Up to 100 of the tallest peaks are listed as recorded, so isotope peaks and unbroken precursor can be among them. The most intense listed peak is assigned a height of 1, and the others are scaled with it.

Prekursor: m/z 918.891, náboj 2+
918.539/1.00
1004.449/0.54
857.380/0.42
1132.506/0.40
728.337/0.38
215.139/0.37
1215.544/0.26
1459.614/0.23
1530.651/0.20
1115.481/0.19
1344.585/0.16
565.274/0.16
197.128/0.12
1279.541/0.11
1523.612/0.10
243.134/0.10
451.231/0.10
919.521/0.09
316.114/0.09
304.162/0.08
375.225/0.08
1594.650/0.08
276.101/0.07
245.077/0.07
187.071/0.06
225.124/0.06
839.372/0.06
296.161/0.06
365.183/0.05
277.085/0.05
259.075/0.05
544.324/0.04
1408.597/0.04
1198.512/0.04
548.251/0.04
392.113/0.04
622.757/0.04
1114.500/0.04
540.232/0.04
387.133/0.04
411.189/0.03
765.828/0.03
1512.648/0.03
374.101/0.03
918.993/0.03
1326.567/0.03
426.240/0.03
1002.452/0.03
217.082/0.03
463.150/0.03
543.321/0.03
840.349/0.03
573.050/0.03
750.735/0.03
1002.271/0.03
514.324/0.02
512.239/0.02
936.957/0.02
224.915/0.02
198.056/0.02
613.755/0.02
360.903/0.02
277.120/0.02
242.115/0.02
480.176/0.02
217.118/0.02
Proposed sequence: EIADEM[Oxidation]QFEYNFER
Confidence in the match: 0.99
Chemical formula: C80H113N19O29S
Theoretical neutral mass: 1835.7672 Da
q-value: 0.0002
Source protein: 5'-3' exoribonuclease 1 (XRN1, P22147)
Protein positions: 263-276
Protein's organism: Saccharomyces cerevisiae
Observed mass: 1835.767 Da
Residues whose order the peaks leave open: E1-I2, E13-R14
Matched peaks:
1004.449	y7
857.380	y6
1132.506	y8
728.337	y5
215.139	a2
1215.544	y9-CH4SO
1459.614	y11-CH4SO
1530.651	y12-CH4SO
1115.481	y8-NH3
1344.585	y10-CH4SO
565.274	y4
1279.541	y9
1523.612	y11
243.134	b2
451.231	y3
316.114	ADE internal
304.162	y2
1594.650	y12
276.101	M[Oxidation]Q internal
245.077	DE internal
187.071	AD internal
225.124	b2-H2O
839.372	y6-H2O
296.161	b3-H2O
277.085	EM[Oxidation] internal
259.075	EM[Oxidation]-H2O internal
1408.597	y10
548.251	y4-NH3
392.113	DEM[Oxidation] internal
1114.500	y8-H2O
540.232	b5-H2O
411.189	b4-H2O
374.101	DEM[Oxidation]-H2O internal
217.082	DE-CO internal
463.150	ADEM[Oxidation] internal
840.349	y6-NH3
277.120	FE internal

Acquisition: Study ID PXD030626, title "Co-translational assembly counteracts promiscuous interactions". Sample origin: Saccharomyces cerevisiae. Recorded for this sample: material: affinity pull-down eluate. Proteins were cut into peptides with trypsin. These spectra were measured on Orbitrap Fusion Lumos. The software merged each recognised isotope cluster into one peak at charge 1.